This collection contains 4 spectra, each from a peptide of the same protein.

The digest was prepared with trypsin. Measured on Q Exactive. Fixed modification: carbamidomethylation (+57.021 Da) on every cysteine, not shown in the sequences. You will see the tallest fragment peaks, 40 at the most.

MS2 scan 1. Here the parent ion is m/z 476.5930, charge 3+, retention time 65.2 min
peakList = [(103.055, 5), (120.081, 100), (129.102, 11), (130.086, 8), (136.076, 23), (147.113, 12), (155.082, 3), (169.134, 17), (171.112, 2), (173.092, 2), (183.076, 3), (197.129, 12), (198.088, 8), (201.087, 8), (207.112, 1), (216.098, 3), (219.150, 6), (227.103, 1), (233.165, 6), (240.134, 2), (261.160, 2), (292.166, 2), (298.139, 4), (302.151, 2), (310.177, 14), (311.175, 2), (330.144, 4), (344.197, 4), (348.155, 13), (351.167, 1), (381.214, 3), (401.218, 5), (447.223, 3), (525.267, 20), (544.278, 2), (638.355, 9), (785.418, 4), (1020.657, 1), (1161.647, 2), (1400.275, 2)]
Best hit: EAFVPVFLGSAYK
Certainty: 99%
Matched peaks:
120.081	imm. F
129.102	y(1)-H2O
130.086	y(1)-NH3
136.076	imm. Y
147.113	y(1)
169.134	internal-VP-CO
171.112	internal-LG
173.092	a(2)
183.076	b(2)-H2O
197.129	internal-VP
198.088	internal-GSA-H2O
201.087	b(2)
216.098	internal-GSA
233.165	internal-FL-CO
261.160	internal-FL
292.166	y(2)-H2O
310.177	y(2)
330.144	b(3)-H2O
344.197	internal-FVP
348.155	b(3)
381.214	y(3)
447.223	b(4)
525.267	y(5)
544.278	b(5)
638.355	y(6)
785.418	y(7)

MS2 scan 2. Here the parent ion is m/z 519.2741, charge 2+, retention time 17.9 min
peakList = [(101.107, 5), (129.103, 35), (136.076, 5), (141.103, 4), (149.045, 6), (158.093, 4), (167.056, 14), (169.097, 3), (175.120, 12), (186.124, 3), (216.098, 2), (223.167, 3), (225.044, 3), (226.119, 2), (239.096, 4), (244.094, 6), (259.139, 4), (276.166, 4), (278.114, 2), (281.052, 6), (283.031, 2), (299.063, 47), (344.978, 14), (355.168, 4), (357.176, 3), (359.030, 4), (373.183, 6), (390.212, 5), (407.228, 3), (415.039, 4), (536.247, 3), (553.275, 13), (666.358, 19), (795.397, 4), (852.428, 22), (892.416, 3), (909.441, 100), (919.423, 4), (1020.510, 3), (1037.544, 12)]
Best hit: KGGELYNTR
Certainty: 99%
Matched peaks:
101.107	a(1)
136.076	imm. Y
158.093	y(1)-NH3
169.097	b(2)-NH3
175.120	y(1)
186.124	b(2)
216.098	internal-NT
226.119	b(3)-NH3
244.094	internal-GGE
259.139	y(2)-NH3
276.166	y(2)
278.114	internal-YN
355.168	b(4)-NH3
357.176	internal-GGEL
373.183	y(3)-NH3
390.212	y(3)
536.247	y(4)-NH3
553.275	y(4)
666.358	y(5)
795.397	y(6)
852.428	y(7)
892.416	y(8)-NH3
909.441	y(8)
1037.544	parent

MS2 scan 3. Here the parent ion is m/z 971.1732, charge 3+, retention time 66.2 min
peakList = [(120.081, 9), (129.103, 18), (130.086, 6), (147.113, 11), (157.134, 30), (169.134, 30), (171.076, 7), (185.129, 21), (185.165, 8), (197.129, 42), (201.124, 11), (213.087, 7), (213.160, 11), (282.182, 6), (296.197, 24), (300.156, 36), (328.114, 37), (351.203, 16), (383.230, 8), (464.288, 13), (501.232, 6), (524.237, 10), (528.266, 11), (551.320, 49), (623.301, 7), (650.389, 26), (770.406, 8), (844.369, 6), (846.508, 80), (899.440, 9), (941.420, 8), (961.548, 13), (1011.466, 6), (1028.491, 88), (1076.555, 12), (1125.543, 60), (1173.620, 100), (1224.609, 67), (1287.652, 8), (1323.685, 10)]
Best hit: ALDLDKNEEPVVLSTNPDDPVVSLGFK
Certainty: 99%
Matched peaks:
120.081	imm. F
129.103	y(1)-H2O
130.086	y(1)-NH3
147.113	y(1)
157.134	a(2)
169.134	internal-PV-CO
185.129	b(2)
185.165	internal-VL-CO
197.129	internal-PV
201.124	internal-LS
213.087	internal-PD
213.160	internal-VL
296.197	internal-PVV
300.156	b(3)
328.114	internal-PDD
351.203	y(3)
383.230	internal-PVVS
464.288	y(4)
501.232	internal-KNEE
524.237	internal-PDDPV
528.266	b(5)
551.320	y(5)
623.301	internal-PDDPVV
650.389	y(6)
770.406	b(7)
846.508	y(8)
899.440	b(8)
1011.466	b(9)-NH3
1028.491	b(9)
1076.555	y(10)
1125.543	b(10)
1173.620	y(11)
1224.609	b(11)
1287.652	y(12)
1323.685	b(12)

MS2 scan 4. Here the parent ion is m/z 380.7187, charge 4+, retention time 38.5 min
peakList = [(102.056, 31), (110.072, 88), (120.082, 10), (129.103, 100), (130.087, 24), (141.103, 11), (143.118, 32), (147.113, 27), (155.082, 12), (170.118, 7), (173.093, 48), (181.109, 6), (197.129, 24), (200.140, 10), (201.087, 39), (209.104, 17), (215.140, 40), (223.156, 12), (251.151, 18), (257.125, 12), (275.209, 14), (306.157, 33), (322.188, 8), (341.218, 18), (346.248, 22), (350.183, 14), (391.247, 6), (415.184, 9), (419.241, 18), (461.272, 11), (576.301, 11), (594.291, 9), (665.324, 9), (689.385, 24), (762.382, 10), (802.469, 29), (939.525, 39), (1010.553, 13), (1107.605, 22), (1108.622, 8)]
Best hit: VAEIPAHLLDDAKK
Certainty: 99%
Matched peaks:
102.056	imm. E
110.072	imm. H
129.103	y(1)-H2O
130.087	y(1)-NH3
143.118	a(2)
147.113	y(1)
275.209	y(2)
306.157	internal-PAH
322.188	internal-AHL
346.248	y(3)
415.184	internal-LDDA
419.241	internal-IPAH
461.272	y(4)
576.301	y(5)
689.385	y(6)
802.469	y(7)
939.525	y(8)

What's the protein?
Elongation factor G (fusA, A0AA87NRK8, Treponema medium).

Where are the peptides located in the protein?
VAEIPAHLLDDAKK (197-210), EAFVPVFLGSAYK (251-263), ALDLDKNEEPVVLSTNPDDPVVSLGFK (288-314), KGGELYNTR (335-343).

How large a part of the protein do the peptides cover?
Coverage by residue: 63 of 696 (9%).